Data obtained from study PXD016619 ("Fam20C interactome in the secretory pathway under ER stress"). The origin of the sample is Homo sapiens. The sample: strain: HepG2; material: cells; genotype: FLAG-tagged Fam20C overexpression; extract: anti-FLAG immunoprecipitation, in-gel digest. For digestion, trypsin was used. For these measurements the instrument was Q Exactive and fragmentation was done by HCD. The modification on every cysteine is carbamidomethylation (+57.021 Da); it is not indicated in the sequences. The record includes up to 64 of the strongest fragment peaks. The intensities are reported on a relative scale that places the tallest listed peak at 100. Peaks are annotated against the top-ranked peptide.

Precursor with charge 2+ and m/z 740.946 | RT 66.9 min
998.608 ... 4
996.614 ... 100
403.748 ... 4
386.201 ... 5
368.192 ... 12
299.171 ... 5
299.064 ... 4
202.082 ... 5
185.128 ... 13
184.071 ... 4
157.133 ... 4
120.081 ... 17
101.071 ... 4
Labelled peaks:
y10	996.614
b2	185.128
b3	299.171
b4	386.201
b4-H2O	368.192
a2	157.133
int(NS-H2O)	184.071
int(NS)	202.082
Rank 1: ALNSVPVIIAAVGTR (90%)
Modified residues: none
Chemical formula: C66H117N19O19
Explained intensity: 82%
Bond coverage: 4 of 14
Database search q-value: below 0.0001
Protein: Rho-related BTB domain-containing protein 3 (RHOBTB3, O94955)
Position in protein: 122-136
Protein's organism: Homo sapiens
Residues the ladder does not order: A1-L2, P6-R15